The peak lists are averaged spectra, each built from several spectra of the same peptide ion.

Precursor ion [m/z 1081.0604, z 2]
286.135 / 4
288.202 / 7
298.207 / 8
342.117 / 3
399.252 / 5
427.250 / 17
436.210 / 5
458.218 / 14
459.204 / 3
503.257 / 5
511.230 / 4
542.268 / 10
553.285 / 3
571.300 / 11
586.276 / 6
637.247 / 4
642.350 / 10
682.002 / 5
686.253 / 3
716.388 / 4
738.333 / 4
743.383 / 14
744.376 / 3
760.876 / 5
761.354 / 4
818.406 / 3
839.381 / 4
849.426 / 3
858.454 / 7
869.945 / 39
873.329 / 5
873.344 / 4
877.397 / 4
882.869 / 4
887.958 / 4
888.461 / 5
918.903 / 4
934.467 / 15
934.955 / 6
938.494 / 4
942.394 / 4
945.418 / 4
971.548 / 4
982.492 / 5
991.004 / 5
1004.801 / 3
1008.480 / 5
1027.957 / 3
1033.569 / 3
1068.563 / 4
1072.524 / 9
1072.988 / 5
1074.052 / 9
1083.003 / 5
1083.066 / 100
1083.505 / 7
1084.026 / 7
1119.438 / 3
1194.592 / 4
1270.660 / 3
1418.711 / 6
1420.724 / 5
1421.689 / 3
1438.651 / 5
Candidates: {"GEVTAIATPIDNSPFIVSSSR": "very likely, 90%"}
Modified residues: none
Formula: C94H153N25O33
Matched intensity: 17%
Residues whose order the peaks leave open: G1-V3, A7-T8, P9-V17, S18-R21
Peak identities: 436.21 is y4; 1418.71 is y13; 887.96 is y17++; 938.49 is y18++; 286.14 is b3; 458.22 is b5; 571.30 is b6; 743.38 is b8; 553.29 is b6-H2O; 1072.52 is p-NH3++; 744.38 is b8 isotope; 888.46 is y17++ isotope

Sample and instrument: Sample origin: Zea mays. Ions fragmented via CID.